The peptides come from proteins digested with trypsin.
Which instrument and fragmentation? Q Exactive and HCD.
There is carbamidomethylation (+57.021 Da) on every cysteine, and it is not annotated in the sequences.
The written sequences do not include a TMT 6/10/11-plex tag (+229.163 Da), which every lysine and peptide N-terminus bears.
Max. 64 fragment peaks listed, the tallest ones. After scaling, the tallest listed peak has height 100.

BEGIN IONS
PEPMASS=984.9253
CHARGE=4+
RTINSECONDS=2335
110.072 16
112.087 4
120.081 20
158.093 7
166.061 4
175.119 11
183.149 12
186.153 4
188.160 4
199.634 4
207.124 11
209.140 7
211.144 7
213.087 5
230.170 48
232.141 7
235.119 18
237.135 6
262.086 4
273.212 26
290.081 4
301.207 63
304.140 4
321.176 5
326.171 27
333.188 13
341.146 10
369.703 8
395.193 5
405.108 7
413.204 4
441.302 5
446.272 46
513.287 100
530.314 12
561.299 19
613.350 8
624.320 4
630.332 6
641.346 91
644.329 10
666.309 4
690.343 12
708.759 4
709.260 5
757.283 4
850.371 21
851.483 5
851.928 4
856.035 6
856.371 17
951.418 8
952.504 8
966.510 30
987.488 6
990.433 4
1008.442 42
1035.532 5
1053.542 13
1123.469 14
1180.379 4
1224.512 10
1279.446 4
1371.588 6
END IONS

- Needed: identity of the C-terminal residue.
  R = arginine.

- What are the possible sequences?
  APDQPLDSPHVCRPCDCESDFTDGTCEDLTGR, very high

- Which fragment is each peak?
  {"110.07": "immonium H", "112.09": "immonium R-NH3", "120.08": "immonium F", "158.09": "y1-NH3+", "175.12": "y1+", "183.15": "internal-PL-CO", "207.12": "internal-PH-CO", "209.14": "internal-HV-CO", "211.14": "internal-PL", "213.09": "internal-PD", "230.17": "cleaved tag", "232.14": "y2+", "235.12": "internal-PH", "237.14": "internal-HV", "262.09": "internal-TC", "273.21": "a1+", "290.08": "internal-CE", "301.21": "b1+", "326.17": "internal-PLD", "333.19": "y3+", "341.15": "internal-PDQ", "405.11": "internal-DCE", "413.20": "internal-PLDS", "446.27": "y4+", "513.29": "b3+", "561.30": "y5+", "613.35": "a4+", "624.32": "b4-NH3+", "641.35": "b4+", "644.33": "b10++", "666.31": "internal-PDQPLD", "690.34": "y6+", "850.37": "y7+", "851.48": "b6+", "851.93": "b13++", "856.04": "b20+++", "856.37": "b20+++ isotope", "951.42": "y8+", "966.51": "b7+", "990.43": "y9-H2O+", "1008.44": "y9+", "1035.53": "b8-H2O+", "1053.54": "b8+", "1123.47": "y10+", "1224.51": "y11+", "1371.59": "y12+"}

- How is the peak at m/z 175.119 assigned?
  The ion at m/z 175.119 is y1+, corresponding to the last residue (R), charge 1+.

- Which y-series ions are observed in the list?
  y1, y2, y3, y4, y5, y6, y7, y8, y9, y10, y11 and y12.